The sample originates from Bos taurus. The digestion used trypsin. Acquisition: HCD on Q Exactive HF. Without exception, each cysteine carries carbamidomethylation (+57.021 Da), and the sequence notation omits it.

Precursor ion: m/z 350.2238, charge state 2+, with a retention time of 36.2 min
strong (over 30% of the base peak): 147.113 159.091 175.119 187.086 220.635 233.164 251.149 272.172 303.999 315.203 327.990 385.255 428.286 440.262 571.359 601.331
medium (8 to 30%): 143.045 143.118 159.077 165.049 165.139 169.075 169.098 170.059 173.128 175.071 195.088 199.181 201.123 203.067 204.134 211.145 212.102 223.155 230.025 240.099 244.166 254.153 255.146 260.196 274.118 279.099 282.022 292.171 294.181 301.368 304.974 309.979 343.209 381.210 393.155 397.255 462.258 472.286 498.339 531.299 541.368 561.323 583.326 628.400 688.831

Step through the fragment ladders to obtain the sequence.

Converting the precursor at m/z 350.2238 (2+) to neutral mass gives 698.433 Da.

y series (read from the C-terminus; start 19.018, water plus a proton):
y1 147.113: +128.095 = K
y3 315.203: +168.090 = possibly A + P
y4 428.286: +113.083 = L/I
y5 541.368: +113.082 = L/I
y6 628.400: +87.032 = S
Between the last y ion and the whole peptide (MH+): 71.04 = A

Reading, N- to C-terminus: ASLL[168.090 Da]K (unresolved stretches are given as masses). L = Leu or Ile.

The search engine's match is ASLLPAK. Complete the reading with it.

The gap of 168.090 is PA, calculated 168.090.
The whole peptide comes to 698.433 Da, against 698.433 measured.

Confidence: 95%
Fragment assignments:
| m/z | ion |
|---|---|
| 147.113 | y1 +K |
| 315.203 | y3 +PA |
| 428.286 | y4 +L |
| 541.368 | y5 +L |
| 628.400 | y6 +S |
| 159.077 | b2 +AS |
| 201.123 | y2-NH3 |
| 254.153 | b3-H2O |
| 244.166 | a3 |